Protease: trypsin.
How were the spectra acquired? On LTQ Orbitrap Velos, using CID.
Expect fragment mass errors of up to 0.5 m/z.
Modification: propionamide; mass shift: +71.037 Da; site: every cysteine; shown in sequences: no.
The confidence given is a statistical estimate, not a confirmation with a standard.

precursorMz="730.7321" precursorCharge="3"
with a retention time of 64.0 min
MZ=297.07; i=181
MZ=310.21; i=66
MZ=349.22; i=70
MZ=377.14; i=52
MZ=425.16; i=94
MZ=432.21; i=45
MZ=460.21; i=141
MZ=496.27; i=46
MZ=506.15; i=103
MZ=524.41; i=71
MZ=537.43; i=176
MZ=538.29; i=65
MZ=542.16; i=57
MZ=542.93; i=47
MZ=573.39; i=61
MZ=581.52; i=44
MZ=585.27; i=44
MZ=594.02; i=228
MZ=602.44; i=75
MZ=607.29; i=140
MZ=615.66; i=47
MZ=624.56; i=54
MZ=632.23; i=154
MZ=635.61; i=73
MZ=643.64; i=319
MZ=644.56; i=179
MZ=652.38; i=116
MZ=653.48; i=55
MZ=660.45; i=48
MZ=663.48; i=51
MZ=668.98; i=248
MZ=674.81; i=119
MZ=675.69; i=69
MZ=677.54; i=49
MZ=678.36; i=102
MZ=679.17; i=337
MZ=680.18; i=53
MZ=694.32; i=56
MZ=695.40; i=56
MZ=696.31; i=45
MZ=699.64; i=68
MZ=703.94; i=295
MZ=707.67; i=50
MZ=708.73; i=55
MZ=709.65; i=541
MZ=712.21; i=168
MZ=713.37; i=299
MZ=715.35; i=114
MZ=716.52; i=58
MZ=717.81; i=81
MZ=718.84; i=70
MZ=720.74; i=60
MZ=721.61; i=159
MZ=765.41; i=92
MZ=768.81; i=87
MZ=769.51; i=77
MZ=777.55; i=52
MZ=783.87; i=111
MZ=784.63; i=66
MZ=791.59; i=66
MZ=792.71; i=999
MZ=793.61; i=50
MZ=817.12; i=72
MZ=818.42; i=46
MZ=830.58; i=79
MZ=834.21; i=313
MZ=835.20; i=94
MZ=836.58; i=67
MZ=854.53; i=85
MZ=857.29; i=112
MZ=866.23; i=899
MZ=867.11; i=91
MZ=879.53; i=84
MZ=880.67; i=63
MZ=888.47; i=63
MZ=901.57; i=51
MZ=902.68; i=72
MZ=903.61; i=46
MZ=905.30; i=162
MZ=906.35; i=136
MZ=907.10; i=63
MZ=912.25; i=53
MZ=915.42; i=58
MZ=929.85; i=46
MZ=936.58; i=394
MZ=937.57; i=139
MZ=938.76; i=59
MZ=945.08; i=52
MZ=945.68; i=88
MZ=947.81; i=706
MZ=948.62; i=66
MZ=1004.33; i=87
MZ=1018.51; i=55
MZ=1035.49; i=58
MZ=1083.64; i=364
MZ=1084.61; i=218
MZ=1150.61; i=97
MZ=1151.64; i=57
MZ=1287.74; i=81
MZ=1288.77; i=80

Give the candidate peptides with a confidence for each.
[-17.0265]-QGQYM[+15.9949]NLAVLKDDLTLIKK
Confidence: 0.99
Alternatives: -

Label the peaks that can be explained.
792.71,y14 2+
866.23,y15 2+
947.81,y16 2+
679.17,y12 2+
643.64,y11 2+
834.21,b7
594.02,y10 2+
297.07,b3
537.43,y9 2+
905.30,b8
632.23,y16 3+
460.21,b4
607.29,b5
674.81,y17 3+
715.35,y6
835.20,b7 iso1
945.68,y8
1004.33,b9
830.58,y7
602.44,y5
716.52,y6 iso1

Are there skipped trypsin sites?
The sequence shows 2: after K11 and K18.